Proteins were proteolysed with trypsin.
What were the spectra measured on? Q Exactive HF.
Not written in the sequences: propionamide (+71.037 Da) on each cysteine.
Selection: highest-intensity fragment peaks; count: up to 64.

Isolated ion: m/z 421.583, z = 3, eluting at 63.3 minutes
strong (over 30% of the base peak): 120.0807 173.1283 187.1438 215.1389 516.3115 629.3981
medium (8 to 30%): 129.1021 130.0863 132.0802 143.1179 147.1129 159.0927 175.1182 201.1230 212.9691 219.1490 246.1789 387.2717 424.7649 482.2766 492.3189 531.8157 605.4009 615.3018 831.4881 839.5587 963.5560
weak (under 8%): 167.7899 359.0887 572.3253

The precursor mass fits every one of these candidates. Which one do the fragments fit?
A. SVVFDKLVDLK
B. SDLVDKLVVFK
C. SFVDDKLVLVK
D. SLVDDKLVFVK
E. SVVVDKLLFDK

D (SLVDDKLVFVK).

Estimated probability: 0.99
Assignments: immonium F 120.0807, y1-H2O 129.1021, y1-NH3 130.0863, y1 147.1129, a2 173.1283, b2 201.1230, y2 246.1789, y7^2+ 424.7649, y8^2+ 482.2766, y4 492.3189, y9^2+ 531.8157, y5 605.4009, y7-NH3 831.4881, y8 963.5560